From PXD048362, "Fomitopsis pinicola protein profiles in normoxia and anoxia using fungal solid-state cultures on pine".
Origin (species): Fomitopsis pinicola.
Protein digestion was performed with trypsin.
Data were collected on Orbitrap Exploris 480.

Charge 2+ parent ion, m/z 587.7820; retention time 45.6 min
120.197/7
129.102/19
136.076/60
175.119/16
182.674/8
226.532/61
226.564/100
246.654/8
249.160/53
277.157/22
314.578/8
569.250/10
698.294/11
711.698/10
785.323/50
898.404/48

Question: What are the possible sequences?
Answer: YLISEAYC(cam)R (0.99)

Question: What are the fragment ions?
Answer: 136.08 [immonium Y] | 175.12 [y(1)] | 249.16 [a(2)] | 277.16 [b(2)] | 569.25 [y(4)] | 698.29 [y(5)] | 785.32 [y(6)] | 898.40 [y(7)]

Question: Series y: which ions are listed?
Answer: y1, y4, y5, y6 and y7.

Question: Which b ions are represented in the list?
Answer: b2.

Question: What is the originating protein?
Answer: Eukaryotic translation initiation factor 3 subunit E (INT6, A0A165L582, Daedalea quercina), residues 355 to 363; number of other genes with the same peptide: 1.